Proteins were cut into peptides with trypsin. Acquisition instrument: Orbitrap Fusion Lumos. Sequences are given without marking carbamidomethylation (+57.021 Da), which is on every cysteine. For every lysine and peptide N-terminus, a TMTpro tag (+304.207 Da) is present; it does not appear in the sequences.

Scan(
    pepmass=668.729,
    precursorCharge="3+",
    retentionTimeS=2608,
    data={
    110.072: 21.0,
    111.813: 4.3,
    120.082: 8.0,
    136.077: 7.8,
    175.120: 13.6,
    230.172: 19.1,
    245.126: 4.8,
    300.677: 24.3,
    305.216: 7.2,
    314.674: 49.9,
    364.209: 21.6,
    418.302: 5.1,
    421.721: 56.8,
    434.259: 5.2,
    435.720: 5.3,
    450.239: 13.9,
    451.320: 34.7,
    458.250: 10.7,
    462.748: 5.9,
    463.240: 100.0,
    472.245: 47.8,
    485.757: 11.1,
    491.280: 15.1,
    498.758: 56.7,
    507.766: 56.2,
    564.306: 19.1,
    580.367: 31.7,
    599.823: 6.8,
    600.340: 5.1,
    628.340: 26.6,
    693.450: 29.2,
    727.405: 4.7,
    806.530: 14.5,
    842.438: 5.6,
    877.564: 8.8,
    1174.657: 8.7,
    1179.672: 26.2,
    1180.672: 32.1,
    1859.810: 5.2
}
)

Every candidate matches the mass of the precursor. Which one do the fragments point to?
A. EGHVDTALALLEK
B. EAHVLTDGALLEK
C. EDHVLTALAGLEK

Answer A: EGHVDTALALLEK.

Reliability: confident
Annotated peaks: 110.072 -> H immonium; 305.216 -> intact tag; 314.674 -> b(3)++; 364.209 -> b(4)++; 421.721 -> b(5)++; 434.259 -> b(1); 451.320 -> y(1); 463.240 -> b(6)-H2O++; 472.245 -> b(6)++; 491.280 -> b(2); 498.758 -> b(7)-H2O++; 507.766 -> b(7)++; 564.306 -> b(8)++; 580.367 -> y(2); 599.823 -> b(9)++; 600.340 -> a(3); 628.340 -> b(3); 693.450 -> y(3); 727.405 -> b(4); 806.530 -> y(4); 842.438 -> b(5); 877.564 -> y(5)